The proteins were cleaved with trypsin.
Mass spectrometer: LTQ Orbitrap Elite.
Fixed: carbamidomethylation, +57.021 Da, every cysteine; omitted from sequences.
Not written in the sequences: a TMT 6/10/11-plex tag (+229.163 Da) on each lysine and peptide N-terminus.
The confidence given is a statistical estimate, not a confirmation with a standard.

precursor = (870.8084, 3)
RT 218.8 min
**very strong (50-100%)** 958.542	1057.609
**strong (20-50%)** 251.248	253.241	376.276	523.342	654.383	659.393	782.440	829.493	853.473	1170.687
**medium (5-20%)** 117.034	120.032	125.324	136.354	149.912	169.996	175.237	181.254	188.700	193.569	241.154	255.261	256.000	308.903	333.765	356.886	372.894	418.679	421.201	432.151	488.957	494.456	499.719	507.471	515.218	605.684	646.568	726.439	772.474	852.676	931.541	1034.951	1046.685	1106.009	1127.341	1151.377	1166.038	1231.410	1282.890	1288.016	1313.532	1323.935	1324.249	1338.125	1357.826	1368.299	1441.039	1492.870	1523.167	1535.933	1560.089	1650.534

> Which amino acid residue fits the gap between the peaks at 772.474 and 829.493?
Peak-to-peak difference 57.019; matches glycine (G), residue mass 57.021.

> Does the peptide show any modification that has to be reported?
No, nothing to report.

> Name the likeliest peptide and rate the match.
VTTQLGEVLSEEELAQMFK
Match probability: 0.99
Alternatives: n/a

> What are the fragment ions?
376.276 [y1], 523.342 [y2], 654.383 [y3], 659.393 [b4], 772.474 [b5], 782.440 [y4], 829.493 [b6], 853.473 [y5], 958.542 [b7], 1057.609 [b8], 1170.687 [b9]

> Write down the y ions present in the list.
y1, y2, y3, y4 and y5.

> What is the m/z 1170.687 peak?
m/z 1170.687 corresponds to b9, i.e. the first 9 residues (VTTQLGEVL), charge 1+.